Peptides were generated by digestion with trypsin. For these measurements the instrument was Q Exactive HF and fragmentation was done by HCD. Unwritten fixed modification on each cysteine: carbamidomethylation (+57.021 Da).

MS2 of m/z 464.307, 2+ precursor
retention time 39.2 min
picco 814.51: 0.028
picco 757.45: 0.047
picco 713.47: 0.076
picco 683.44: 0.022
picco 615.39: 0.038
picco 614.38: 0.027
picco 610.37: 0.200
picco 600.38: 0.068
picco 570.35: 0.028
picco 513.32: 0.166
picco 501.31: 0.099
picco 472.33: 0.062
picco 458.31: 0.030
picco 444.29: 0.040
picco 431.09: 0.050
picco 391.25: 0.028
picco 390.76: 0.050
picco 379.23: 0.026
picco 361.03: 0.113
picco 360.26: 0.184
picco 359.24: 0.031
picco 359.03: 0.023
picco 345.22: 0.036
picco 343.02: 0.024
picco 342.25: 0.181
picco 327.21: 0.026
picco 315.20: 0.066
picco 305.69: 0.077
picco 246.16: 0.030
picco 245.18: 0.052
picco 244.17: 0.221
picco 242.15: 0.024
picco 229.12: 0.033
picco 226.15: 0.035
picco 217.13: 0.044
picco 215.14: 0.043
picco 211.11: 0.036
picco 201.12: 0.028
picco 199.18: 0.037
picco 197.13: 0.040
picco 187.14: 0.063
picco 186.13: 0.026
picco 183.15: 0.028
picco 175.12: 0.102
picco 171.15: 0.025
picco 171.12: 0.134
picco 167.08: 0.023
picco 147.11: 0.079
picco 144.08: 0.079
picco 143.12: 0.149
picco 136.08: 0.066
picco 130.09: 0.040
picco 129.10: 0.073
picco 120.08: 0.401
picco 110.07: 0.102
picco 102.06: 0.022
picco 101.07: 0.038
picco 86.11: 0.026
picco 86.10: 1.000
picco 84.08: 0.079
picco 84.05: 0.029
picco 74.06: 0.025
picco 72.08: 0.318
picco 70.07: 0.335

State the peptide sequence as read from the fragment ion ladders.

Since the precursor at m/z 464.307 has charge 2+, its neutral mass is 926.599 Da.

The y series goes from the C-terminus, and its starting value is water plus a proton (19.018):
y1 175.12: +156.10 = R
y2 246.16: +71.04 = A
y3 359.24: +113.08 = L/I
y4 472.33: +113.09 = L/I
y5 600.38: +128.05 = Q
y6 713.47: +113.09 = L/I
y7 814.51: +101.04 = T
MH+ exceeds the last y ion by 113.10, corresponding to L/I

This spectrum was matched to LTLQILAR, which has a computed mass of 926.591 Da. The steps do not tell L from I, so the letters chosen there are not shown by the ladders.

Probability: 99%
Ions assigned:
74.06	imm(T)
84.05	imm(Q-NH3)
86.10	imm(L/I)
101.07	imm(Q)
175.12	y(1)
187.14	a(2)
197.13	b(2)-H2O
215.14	b(2)
246.16	y(2)
359.24	y(3)
472.33	y(4)
600.38	y(5)
713.47	y(6)
814.51	y(7)